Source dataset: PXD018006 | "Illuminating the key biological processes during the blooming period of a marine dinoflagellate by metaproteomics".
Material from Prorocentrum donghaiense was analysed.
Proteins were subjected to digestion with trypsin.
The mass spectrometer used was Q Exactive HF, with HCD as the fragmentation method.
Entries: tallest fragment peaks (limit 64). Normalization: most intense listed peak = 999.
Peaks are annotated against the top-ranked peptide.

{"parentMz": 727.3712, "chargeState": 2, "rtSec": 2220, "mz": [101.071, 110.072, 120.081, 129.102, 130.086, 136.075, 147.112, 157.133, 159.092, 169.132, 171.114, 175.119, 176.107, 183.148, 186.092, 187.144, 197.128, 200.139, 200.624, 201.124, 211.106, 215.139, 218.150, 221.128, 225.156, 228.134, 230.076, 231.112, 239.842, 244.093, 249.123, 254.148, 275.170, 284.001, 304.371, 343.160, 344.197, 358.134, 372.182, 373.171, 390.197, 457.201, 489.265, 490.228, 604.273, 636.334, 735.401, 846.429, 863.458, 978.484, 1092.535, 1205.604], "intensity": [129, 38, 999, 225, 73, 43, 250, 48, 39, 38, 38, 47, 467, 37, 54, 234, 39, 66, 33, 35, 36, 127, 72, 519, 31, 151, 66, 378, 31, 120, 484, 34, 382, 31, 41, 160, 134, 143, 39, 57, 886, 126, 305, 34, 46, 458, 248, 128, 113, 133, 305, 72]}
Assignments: y1 (147.112); y2 (218.150); y3 (275.170); y4 (390.197); y5 (489.265); y6 (636.334); y7 (735.401); y8 (863.458); y9 (978.484); y10 (1092.535); y11 (1205.604); b2 (249.123); y1-H2O (129.102); y1-NH3 (130.086); y2-H2O (200.139); y2-NH3 (201.124); y4-NH3 (373.171); y8-NH3 (846.429); b2-H2O (231.112); b3-H2O (344.197); a2 (221.128); int TI-CO (187.144); int TI-H2O (197.128); int TI (215.139); int IN (228.134); int ND (230.076); int DQ (244.093); int IND (343.160); int NDQ (358.134); int NDQV (457.201); int DQVF (490.228); immonium Q (101.071); immonium F (120.081)
Proposed peptide: FTINDQVFVN[Deamidated]GAK (high)
Modifications: deamidation on N10
Molecular formula: C66H100N16O21
Calculated mass: 1452.7249 Da
Precursor mass error: +2.0 ppm
Precursor neutral mass: 1452.728 Da